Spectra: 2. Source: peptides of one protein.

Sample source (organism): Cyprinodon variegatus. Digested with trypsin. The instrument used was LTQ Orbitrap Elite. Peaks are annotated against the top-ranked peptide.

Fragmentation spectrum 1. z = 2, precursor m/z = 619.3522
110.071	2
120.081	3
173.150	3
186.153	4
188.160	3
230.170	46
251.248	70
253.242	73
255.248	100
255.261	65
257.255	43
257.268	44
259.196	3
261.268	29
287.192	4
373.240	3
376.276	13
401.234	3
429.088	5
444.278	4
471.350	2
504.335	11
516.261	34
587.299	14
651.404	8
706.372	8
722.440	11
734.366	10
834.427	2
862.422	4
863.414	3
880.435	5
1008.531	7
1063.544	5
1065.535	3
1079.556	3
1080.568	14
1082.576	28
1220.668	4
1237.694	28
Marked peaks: y1 +K[TMT6plex] at 376.28; y2 +Q at 504.34; y3 +F at 651.40; y4 +A at 722.44; b1 +[TMT6plex]-G at 287.19; b2 +N at 401.23; b3 +D at 516.26; b4 +A at 587.30; b5 +F at 734.37; b6 +Q at 862.42; a1 at 259.20; a2 at 373.24; a5 at 706.37; a6 at 834.43; precursor at 1237.69; Imm-F at 120.08; intact tag at 230.17
ID: [TMT6plex]-GNDAFQK[TMT6plex]
Estimated confidence: secure

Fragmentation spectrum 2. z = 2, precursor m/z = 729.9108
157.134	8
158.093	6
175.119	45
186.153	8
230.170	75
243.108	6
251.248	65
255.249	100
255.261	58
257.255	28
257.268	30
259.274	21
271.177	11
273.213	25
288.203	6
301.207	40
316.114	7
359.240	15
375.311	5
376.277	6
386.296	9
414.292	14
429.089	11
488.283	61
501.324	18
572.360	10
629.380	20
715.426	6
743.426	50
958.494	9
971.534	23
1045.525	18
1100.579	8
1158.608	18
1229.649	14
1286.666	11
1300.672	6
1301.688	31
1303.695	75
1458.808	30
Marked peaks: y1 +R at 175.12; y2 +I at 288.20; y3 +A at 359.24; y4 +E at 488.28; y9 at 958.49; y10 +S at 1045.53; y11 +L at 1158.61; b1 +[TMT6plex]-A at 301.21; b2 +L at 414.29; b3 +S at 501.32; b4 +A at 572.36; b5 +G at 629.38; b6 +N at 743.43; b8 +ID at 971.53; b9 +E at 1100.58; y1-NH3 at 158.09; y2-NH3 at 271.18; a1 at 273.21; a2 at 386.30; a6 at 715.43; precursor at 1458.81; internal AGN at 243.11; internal DEA at 316.11; intact tag at 230.17
ID: [TMT6plex]-ALSAGNIDEAIR
Estimated confidence: secure

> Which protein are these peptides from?
Stress-induced-phosphoprotein 1 (A0A3Q2DAR3).

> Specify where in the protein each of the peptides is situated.
ALSAGNIDEAIR (14-25), GNDAFQK (367-373).

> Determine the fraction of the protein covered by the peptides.
Of the 543 residues in the protein, the peptides cover 19, or 3%.